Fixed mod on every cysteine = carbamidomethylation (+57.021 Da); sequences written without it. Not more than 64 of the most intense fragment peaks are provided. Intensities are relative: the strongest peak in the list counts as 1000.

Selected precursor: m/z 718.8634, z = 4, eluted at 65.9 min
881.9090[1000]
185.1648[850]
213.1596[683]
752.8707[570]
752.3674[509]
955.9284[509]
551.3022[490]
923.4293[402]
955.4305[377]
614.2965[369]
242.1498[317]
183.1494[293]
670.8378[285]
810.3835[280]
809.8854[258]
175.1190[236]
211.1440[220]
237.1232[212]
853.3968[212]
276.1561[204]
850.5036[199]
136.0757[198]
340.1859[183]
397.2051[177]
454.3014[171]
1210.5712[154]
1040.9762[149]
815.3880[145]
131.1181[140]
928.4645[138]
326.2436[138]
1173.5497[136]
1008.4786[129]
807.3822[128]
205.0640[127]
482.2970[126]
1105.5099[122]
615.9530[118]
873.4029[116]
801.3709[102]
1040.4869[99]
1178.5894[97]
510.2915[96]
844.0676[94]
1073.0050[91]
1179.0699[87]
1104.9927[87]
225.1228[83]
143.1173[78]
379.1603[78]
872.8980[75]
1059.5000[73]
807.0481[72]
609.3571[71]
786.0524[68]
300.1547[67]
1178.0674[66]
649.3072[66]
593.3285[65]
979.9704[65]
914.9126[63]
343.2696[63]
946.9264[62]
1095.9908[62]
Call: VILQPLEGIM[Oxidation]GSDYINANYVDGYRR (almost certain, 99%)
PTMs: oxidation on M10 | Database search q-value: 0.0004 | Measured neutral mass: 2871.424 Da | Residues whose order the peaks leave open: V1-I2, P5-L6, N16-N18, Y19-D21, G22-R24
Fragment annotation: 136.0757 = imm Y, 175.1190 = y1, 183.1494 = int PL-28, 185.1648 = a2, 205.0640 = int M[Oxidation]G, 211.1440 = int PL, 213.1596 = b2, 242.1498 = int LQ, 276.1561 = y4^2, 300.1547 = int LEG, 326.2436 = b3, 340.1859 = int PLE, 397.2051 = int PLEG, 454.3014 = b4, 510.2915 = int PLEGI, 551.3022 = y4, 614.2965 = y10^2, 649.3072 = y5-17, 670.8378 = y11^2, 752.3674 = y12^2, 752.8707 = y12^2 M+1, 801.3709 = y13-17^2, 807.0481 = y21^3, 807.3822 = y21^3 M+1, 809.8854 = y13^2, 810.3835 = y13^2 M+1, 850.5036 = b8, 853.3968 = y14^2, 872.8980 = y15-18^2, 873.4029 = y15-17^2, 881.9090 = y15^2, 923.4293 = y16-64^2, 928.4645 = y7, 955.4305 = y16^2, 955.9284 = y16^2 M+1, 1008.4786 = y18-64^2, 1040.4869 = y18^2, 1073.0050 = y19-64^2, 1095.9908 = y19-18^2, 1104.9927 = y19^2

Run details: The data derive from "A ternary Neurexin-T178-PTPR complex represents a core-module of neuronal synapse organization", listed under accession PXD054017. The study covers Mus musculus and Rattus norvegicus. enzyme=trypsin.